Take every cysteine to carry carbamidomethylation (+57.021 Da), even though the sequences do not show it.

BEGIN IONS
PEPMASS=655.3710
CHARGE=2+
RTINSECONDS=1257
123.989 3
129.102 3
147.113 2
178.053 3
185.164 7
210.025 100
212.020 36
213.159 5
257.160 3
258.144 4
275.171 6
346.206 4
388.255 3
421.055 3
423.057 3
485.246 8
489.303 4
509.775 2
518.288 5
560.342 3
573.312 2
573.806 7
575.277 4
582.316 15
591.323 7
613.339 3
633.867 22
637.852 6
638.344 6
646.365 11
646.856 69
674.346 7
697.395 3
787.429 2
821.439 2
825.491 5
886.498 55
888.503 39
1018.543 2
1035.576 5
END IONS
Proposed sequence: (+43.01)-RLGDKHATLQK
Posterior probability: 65%
Measured neutral mass: 1308.727 Da
Peak identities: 147.113 is y1, 275.171 is y2, 388.255 is y3, 489.303 is y4, 560.342 is y5, 697.395 is y6, 825.491 is y7, 485.246 is b4, 613.339 is b5, 821.439 is b7, 1035.576 is b9, 518.288 is b9^2, 582.316 is b10^2, 129.102 is y1-H2O, 257.160 is y2-H2O, 258.144 is y2-NH3, 1018.543 is b9-NH3, 509.775 is b9-NH3^2, 573.312 is b10-H2O^2, 573.806 is b10-NH3^2, 646.365 is parent-H2O^2, 646.856 is parent-NH3^2

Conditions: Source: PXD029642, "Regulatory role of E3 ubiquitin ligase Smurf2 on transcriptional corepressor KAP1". The sample was sourced from Homo sapiens. Sample details: strain: HEK293T; material: cells; genotype: FLAG-KAP1 overexpression. Enzyme used for proteolysis: trypsin. Precursors were fragmented using HCD; instrument: Q Exactive.